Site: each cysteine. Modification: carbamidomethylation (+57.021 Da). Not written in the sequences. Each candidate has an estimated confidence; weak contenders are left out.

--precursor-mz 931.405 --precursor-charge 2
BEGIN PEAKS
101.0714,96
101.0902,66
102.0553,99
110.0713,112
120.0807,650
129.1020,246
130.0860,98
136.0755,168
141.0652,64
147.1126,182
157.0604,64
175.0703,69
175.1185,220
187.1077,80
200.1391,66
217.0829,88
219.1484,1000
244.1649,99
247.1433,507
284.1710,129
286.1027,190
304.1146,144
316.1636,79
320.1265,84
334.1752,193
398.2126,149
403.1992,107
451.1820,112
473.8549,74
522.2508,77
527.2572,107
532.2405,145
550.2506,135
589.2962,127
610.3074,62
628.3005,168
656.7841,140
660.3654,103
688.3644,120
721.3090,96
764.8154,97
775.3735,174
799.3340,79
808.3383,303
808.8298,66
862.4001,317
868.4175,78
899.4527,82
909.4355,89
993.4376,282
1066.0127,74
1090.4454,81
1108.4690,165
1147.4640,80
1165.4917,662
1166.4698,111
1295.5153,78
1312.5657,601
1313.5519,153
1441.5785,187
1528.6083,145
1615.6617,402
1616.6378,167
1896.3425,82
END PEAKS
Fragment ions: {"y1": 147.1126, "y2": 284.1710, "y3": 398.2126, "y4": 527.2572, "y5": 628.3005, "y6": 775.3735, "y7": 862.4001, "y8": 993.4376, "y9": 1108.4690, "y10": 1165.4917, "y11": 1312.5657, "y11++": 656.7841, "y12": 1441.5785, "y12++": 721.3090, "y13": 1528.6083, "y13++": 764.8154, "y14": 1615.6617, "y14++": 808.3383, "b2": 247.1433, "b3": 334.1752, "b5": 550.2506, "y1-H2O": 129.1020, "y1-NH3": 130.0860, "y9-H2O": 1090.4454, "y10-H2O": 1147.4640, "y11-NH3": 1295.5153, "y14-H2O++": 799.3340, "b3-H2O": 316.1636, "b4-H2O": 403.1992, "b5-H2O": 532.2405, "a2": 219.1484, "a5": 522.2508, "int(SS-H2O)": 157.0604, "int(SS)": 175.0703, "int(VS)": 187.1077, "int(SE)": 217.0829, "int(SSE-H2O)": 286.1027, "int(SSE)": 304.1146, "int(SSEF)": 451.1820, "Imm-E": 102.0553, "Imm-H": 110.0713, "Imm-F": 120.0807}
Candidates, best first: {"FVSSEFGDMSFTENHK": "high"}
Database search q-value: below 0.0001 | Protein: Era-type G domain-containing protein (AXG93_1040s1460, A0A176VGG6) | Observed mass: 1860.795 Da

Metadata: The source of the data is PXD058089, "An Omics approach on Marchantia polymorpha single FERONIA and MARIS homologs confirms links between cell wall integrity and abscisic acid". The sample originates from Marchantia polymorpha. Proteins were digested with trypsin. Data were collected with HCD fragmentation on Q Exactive Plus.